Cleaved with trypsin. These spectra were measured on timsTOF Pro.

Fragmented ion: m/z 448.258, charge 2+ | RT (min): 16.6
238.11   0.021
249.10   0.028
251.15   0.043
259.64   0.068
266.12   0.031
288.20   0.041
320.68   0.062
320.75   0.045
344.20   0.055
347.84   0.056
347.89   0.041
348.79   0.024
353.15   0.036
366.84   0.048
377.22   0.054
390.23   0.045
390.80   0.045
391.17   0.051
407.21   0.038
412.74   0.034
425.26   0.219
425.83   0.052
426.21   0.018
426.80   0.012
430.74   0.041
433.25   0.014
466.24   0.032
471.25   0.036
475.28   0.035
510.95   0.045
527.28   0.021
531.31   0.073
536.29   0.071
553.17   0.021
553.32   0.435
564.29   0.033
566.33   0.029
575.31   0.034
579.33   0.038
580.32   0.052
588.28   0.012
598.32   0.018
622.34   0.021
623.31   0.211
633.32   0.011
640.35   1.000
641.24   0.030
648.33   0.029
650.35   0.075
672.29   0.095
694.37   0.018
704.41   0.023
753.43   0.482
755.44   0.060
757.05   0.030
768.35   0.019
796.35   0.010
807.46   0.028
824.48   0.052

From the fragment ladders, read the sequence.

The precursor sits at m/z 448.258 with charge 2+, so the neutral mass is 894.501 Da.

y ions, from the C-terminus, starting at water plus a proton (19.018):
y2 288.20: +269.18 = a gap, perhaps L/I + R
y3 425.26: +137.06 = H
y4 553.32: +128.06 = Q
y5 640.35: +87.03 = S
y6 753.43: +113.08 = L/I
y7 824.48: +71.05 = A
From the final y ion to the whole peptide (MH+): 71.03 = A

These singly charged ions give only part of the sequence: AALSQH(269.18 Da). I and L are not distinguished.

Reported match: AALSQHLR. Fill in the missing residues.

LR accounts for the 269.18 gap (calc. 269.185).
Whole peptide: calculated 894.504 Da, measured 894.501.

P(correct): 99%
Fragment annotation: 640.35 y5, 753.43 y6, 553.32 y4, 425.26 y3, 536.29 y4-NH3, 320.68 y5++, 377.22 y6++, 824.48 y7, 251.15 internal HL, 288.20 y2, 353.15 internal SQH, 471.25 b5, 412.74 y7++, 466.24 internal LSQH, 266.12 internal QH, 807.46 y7-NH3, 622.34 y5-H2O